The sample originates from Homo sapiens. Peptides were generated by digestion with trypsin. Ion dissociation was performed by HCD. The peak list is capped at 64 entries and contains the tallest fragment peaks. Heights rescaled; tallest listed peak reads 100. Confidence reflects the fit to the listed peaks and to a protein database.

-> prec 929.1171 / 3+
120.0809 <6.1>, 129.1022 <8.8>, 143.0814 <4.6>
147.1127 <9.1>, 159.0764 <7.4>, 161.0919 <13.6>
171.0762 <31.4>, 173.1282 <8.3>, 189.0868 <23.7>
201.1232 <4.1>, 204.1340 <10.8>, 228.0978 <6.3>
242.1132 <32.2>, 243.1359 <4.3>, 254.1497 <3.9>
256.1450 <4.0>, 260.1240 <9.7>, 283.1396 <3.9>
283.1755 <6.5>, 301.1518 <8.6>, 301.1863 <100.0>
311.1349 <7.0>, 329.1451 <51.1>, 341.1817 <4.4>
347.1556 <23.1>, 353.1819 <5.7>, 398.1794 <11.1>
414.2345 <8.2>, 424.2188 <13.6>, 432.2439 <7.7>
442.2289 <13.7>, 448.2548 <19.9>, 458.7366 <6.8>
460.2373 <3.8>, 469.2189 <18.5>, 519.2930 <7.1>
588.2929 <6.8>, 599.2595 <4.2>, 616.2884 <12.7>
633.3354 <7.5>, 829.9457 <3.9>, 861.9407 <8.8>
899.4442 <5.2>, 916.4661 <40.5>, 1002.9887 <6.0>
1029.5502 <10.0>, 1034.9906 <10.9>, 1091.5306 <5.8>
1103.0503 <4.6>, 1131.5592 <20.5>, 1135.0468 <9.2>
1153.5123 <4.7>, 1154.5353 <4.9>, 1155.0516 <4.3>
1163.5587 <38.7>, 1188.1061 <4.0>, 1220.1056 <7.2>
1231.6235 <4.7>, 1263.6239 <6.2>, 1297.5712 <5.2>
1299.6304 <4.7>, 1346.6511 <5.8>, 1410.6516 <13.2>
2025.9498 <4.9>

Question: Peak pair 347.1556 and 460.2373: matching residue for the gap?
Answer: Gap 113.0817: leucine or isoleucine (L/I), residue mass 113.0841.

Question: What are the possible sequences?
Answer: TSASIGSLC[Carbamidomethyl]ADARM[Oxidation]YGVLPWNAFPGK 0.99

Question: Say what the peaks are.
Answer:
mz,ion
120.0809,imm(F)
129.1022,y1-H2O+
147.1127,y1+
159.0764,internal SA
161.0919,a2+
171.0762,b2-H2O+
173.1282,internal SI-CO
189.0868,b2+
201.1232,internal SI
204.1340,y2+
242.1132,b3-H2O+
260.1240,b3+
283.1755,y3-H2O+
301.1863,y3+
329.1451,b4-H2O+
347.1556,b4+
398.1794,internal PWN
432.2439,a5+
442.2289,b5-H2O+
448.2548,y4+
458.7366,y8++
460.2373,b5+
469.2189,internal PWNA
519.2930,y5+
616.2884,internal PWNAF
633.3354,y6+
829.9457,y15-CH4SO++
861.9407,y15++
899.4442,y8-NH3+
916.4661,y8+
1002.9887,y18-CH4SO++
1029.5502,y9+
1034.9906,y18++
1091.5306,y19++
1103.0503,y20-CH4SO++
1131.5592,y21-CH4SO++
1135.0468,y20++
1155.0516,y21-NH3++
1163.5587,y21++
1188.1061,y22-CH4SO++
1220.1056,y22++
1231.6235,y23-CH4SO++
1263.6239,y23++

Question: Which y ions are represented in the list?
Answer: y1, y2, y3, y4, y5, y6, y8, y9, y15, y18, y19, y20, y21, y22 and y23.

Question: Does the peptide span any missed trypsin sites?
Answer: Yes, 1: after R13.